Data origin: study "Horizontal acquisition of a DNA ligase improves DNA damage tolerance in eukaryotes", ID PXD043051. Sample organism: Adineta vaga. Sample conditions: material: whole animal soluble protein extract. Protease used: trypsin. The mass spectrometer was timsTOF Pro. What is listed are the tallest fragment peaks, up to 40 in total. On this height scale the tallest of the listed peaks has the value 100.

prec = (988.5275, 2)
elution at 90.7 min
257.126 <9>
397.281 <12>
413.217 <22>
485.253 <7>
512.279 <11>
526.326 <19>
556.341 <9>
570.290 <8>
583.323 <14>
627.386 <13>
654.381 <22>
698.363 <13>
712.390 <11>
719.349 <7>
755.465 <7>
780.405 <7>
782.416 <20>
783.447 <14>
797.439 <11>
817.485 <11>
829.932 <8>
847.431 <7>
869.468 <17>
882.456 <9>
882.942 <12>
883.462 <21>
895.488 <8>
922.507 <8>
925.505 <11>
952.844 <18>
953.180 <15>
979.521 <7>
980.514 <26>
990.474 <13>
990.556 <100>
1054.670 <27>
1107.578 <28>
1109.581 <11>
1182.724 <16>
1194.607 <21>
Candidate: LVAIEQQSPDIAQAVHEK [tentative]; or LVALEQQSPDIAQAVHEK [tentative]
The I/L forms fit the peaks equally well.
Precursor neutral mass: 1975.040 Da
Peak annotations, taking the likeliest candidate: 397.281 (b4), 413.217 (y3), 512.279 (y4), 526.326 (b5), 583.323 (y5), 654.381 (b6), 782.416 (y7), 869.468 (b8), 882.456 (y16++), 895.488 (y8), 979.521 (precursor-H2O++), 1107.578 (y10), 1194.607 (y11)